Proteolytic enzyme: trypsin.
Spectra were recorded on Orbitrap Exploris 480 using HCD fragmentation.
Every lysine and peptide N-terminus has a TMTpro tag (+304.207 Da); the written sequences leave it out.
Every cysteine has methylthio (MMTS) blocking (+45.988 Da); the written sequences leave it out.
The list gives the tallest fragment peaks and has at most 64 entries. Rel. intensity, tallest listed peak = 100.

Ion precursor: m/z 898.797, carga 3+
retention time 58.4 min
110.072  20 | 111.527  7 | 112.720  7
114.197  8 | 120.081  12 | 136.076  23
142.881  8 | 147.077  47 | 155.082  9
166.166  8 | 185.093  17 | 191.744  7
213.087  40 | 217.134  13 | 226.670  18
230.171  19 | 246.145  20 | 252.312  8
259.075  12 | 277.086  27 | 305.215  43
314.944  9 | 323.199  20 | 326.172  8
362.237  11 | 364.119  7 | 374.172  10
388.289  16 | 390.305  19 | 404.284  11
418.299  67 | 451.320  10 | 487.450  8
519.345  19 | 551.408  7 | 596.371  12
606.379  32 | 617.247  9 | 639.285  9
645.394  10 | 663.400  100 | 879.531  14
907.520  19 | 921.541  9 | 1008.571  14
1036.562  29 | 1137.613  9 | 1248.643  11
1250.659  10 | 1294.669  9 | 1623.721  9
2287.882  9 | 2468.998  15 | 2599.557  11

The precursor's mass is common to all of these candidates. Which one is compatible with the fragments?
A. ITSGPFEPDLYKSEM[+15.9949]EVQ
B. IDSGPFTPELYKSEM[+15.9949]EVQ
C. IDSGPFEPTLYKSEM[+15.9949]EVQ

Answer A: ITSGPFEPDLYKSEM[+15.9949]EVQ. Compare the matched b and y ions: 9 for A, 4 for B and 4 for C.

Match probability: 99%
Fragment ions:
- b4, 663.400
- b1, 418.299
- y1, 147.077
- tag ion, 305.215
- internal-PD, 213.087
- b3, 606.379
- b7, 1036.562
- internal-EM[+15.9949], 277.086
- immonium Y, 136.076
- y2, 246.145
- a1, 390.305
- b6, 907.520
- b2, 519.345
- internal-PD-CO, 185.093
- a6, 879.531
- a7, 1008.571
- internal-EM[+15.9949]-H2O, 259.075
- internal-YK, 596.371
- immonium F, 120.081
- b9, 1248.643
- internal-PFE, 374.172
- b4-H2O, 645.394
- internal-PDLYK, 921.541
- internal-GP, 155.082
- internal-PDL, 326.172
- internal-SEM[+15.9949], 364.119